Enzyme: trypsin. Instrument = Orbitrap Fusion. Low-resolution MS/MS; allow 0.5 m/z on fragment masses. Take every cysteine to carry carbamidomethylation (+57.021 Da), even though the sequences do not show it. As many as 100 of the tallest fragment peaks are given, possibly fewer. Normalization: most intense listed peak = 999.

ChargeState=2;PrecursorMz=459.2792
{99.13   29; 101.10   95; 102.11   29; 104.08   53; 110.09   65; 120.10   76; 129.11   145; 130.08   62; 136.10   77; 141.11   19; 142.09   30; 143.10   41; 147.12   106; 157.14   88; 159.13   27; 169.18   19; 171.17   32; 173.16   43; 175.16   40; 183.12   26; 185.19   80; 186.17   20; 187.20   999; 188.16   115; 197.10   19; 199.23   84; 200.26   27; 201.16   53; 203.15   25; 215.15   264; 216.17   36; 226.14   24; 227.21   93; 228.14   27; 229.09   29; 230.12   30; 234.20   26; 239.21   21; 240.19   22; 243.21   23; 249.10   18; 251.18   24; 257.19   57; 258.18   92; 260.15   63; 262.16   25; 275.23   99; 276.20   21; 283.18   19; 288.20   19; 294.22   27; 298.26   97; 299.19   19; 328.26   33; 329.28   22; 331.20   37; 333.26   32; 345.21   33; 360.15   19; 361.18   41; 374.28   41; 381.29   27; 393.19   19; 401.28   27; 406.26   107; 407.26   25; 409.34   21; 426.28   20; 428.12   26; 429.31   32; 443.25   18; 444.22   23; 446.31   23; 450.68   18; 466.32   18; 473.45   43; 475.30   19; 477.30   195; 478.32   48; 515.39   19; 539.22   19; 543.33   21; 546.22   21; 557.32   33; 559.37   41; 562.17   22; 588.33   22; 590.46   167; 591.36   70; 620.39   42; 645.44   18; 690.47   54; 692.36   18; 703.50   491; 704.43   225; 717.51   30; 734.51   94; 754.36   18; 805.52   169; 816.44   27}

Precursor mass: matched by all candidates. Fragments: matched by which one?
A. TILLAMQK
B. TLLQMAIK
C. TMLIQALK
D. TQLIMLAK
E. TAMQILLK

It is A, TILLAMQK.

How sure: 0.99
Assignments:
M immonium: 104.08
y1-H2O+: 129.11
y1+: 147.12
a2+: 187.20
b2+: 215.15
y2-H2O+: 257.19
y2-NH3+: 258.18
y2+: 275.23
b3+: 328.26
y3+: 406.26
y3+ M+1: 407.26
y4+: 477.30
y4+ M+1: 478.32
y5+: 590.46
y5+ M+1: 591.36
y6+: 703.50
y6+ M+1: 704.43